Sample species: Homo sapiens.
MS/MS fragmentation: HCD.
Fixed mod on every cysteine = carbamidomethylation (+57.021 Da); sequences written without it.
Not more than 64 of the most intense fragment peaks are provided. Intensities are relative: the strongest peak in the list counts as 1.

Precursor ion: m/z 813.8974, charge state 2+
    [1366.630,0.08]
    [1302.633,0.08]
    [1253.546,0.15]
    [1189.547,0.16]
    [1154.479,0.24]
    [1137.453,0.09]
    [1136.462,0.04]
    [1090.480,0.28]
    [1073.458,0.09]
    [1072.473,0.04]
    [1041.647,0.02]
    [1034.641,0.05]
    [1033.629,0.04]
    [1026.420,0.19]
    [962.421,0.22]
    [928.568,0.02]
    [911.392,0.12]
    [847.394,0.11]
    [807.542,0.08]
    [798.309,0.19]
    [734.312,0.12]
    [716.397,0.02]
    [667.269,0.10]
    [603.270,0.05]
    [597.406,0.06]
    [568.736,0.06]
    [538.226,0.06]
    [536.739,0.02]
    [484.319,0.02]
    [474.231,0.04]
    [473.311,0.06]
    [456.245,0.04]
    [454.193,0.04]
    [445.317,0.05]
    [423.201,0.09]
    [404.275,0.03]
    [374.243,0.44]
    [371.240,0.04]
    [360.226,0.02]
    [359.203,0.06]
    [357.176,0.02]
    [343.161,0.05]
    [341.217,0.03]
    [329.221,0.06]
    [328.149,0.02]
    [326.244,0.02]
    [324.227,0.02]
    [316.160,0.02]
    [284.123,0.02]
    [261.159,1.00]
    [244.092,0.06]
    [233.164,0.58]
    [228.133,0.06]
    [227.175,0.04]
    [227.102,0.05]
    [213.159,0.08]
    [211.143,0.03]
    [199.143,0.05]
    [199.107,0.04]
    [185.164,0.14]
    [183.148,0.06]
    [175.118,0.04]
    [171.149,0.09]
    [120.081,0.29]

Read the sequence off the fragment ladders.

Precursor m/z 813.8974 at 2+ works out to 1625.780 Da neutral mass.

Here is the y series, read from the C-terminus and starting from water plus a proton (19.018):
y1 175.118: +156.100 = R
y3 423.201: +248.083 = perhaps M(+15.99) + T (order unknown)
y4 538.226: +115.025 = D
y5 667.269: +129.043 = E
y6 798.309: +131.040 = M
y7 911.392: +113.083 = L/I
y8 1026.420: +115.028 = D
y9 1154.479: +128.059 = Q
y10 1253.546: +99.067 = V
y11 1366.630: +113.084 = L/I
From the last y ion up to MH+: 260.16 = perhaps F + L/I (order unknown)

With a proton (1.007) as the starting point, the b ladder from the N-terminus reads:
b2 261.159: +260.152 = perhaps F + L/I (order unknown)
b3 374.243: +113.084 = L/I
b4 473.311: +99.068 = V
b6 716.397: +243.086 = perhaps D + Q, or E + N, or G + W (order unknown)

Combined: <gap 260.152>LVQDLMED<gap 248.083>R. These steps give only the mass of each gap. Mass does not tell L from I, so L stands for either.

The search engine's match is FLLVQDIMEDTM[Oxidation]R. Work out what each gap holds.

FL weighs 260.152, for the gap of 260.152.
TM[Oxidation] weighs 248.083, for the gap of 248.083.
Peptide mass: 1625.779 Da (calculated).

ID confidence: very strong, 99%
Annotated peaks: 261.159 -> b2, 233.164 -> a2, 374.243 -> b3, 120.081 -> imm. F, 1090.480 -> y9-CH4SO, 1154.479 -> y9, 962.421 -> y8-CH4SO, 1026.420 -> y8, 798.309 -> y6, 1189.547 -> y10-CH4SO, 1253.546 -> y10, 185.164 -> LV-CO internal, 734.312 -> y6-CH4SO, 911.392 -> y7, 847.394 -> y7-CH4SO, 667.269 -> y5, 423.201 -> y3, 1137.453 -> y9-NH3, 213.159 -> LV internal, 1302.633 -> y11-CH4SO, 1366.630 -> y11, 359.203 -> y3-CH4SO, 538.226 -> y4, 228.133 -> VQ internal, 568.736 -> y9-H2O++, 244.092 -> QD internal, 473.311 -> b4, 343.161 -> VQD internal, 603.270 -> y5-CH4SO, 445.317 -> a4, 456.245 -> LVQD internal, 474.231 -> y4-CH4SO, 227.175 -> LL internal, 1136.462 -> y9-H2O, 175.118 -> y1, 341.217 -> LVQ internal, 357.176 -> QDI internal, 326.244 -> LLV internal, 716.397 -> b6